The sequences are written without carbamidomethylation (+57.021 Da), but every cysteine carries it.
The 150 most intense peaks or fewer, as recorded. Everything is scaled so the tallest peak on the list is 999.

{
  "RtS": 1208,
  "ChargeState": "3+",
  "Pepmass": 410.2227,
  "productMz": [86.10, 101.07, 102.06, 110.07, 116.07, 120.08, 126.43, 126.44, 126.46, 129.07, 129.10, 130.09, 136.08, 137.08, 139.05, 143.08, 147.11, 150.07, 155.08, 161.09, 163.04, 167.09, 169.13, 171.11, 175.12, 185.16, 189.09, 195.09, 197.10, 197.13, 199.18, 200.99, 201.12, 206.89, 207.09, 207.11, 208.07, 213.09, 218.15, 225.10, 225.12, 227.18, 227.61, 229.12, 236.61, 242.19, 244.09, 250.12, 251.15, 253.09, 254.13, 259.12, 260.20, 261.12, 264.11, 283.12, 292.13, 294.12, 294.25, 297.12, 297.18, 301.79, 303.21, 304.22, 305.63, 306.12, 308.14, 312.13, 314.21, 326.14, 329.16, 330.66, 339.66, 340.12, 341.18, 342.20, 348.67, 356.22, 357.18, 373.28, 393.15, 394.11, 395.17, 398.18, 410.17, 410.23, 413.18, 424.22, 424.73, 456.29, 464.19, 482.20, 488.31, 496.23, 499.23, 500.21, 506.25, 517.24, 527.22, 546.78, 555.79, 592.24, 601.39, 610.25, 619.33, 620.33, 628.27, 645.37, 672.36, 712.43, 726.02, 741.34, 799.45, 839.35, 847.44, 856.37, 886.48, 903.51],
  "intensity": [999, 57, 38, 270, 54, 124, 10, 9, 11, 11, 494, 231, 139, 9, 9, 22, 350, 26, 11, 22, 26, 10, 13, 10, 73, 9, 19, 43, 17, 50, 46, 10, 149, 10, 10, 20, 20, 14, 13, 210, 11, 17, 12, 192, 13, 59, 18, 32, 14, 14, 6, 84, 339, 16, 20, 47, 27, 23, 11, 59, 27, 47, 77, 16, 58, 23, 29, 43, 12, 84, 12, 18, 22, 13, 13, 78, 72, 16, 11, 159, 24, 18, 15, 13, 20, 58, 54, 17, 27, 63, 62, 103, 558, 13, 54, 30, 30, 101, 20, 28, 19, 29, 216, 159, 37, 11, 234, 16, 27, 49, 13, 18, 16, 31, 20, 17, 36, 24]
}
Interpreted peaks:
m/z 147.11: y1 +K
m/z 260.20: y2 +L
m/z 373.28: y3 +I
m/z 488.31: y4 +D
m/z 601.39: y5 +I
m/z 903.51: y8 +SSQ
m/z 189.09: b2 +TS
m/z 326.14: b3 +H
m/z 413.18: b4 +S
m/z 207.09: b4^2
m/z 500.21: b5 +S
m/z 628.27: b6 +Q
m/z 741.34: b7 +I
m/z 856.37: b8 +D
m/z 129.10: y1-H2O
m/z 130.09: y1-NH3
m/z 242.19: y2-H2O
m/z 712.43: y6-NH3
m/z 356.22: y6-H2O^2
m/z 799.45: y7-NH3
m/z 886.48: y8-NH3
m/z 555.79: y10-NH3^2
m/z 308.14: b3-H2O
m/z 395.17: b4-H2O
m/z 482.20: b5-H2O
m/z 610.25: b6-H2O
m/z 305.63: b6-H2O^2
m/z 306.12: b6-NH3^2
m/z 839.35: b8-NH3
m/z 161.09: a2
m/z 197.10: int. SH-CO
m/z 199.18: int. IL-CO
m/z 201.12: int. ID-CO
m/z 225.10: int. SH
m/z 227.18: int. IL
m/z 229.12: int. ID
m/z 294.12: int. SHS-H2O
m/z 312.13: int. SHS
m/z 342.20: int. IDI
m/z 86.10: immonium L/I
m/z 101.07: immonium Q
m/z 110.07: immonium H
Leading candidate: TSHSSQIDILK, near certain
Mods: none
Formula: C52H89N15O19
Precursor mass error: +0.3 ppm
Share of listed intensity explained: 72%
Measured neutral mass: 1227.646 Da
Residues the ladder does not order: T1-S2

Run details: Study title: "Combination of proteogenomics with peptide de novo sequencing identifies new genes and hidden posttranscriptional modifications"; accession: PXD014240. Organism of origin: Sordaria macrospora. The protease here was trypsin.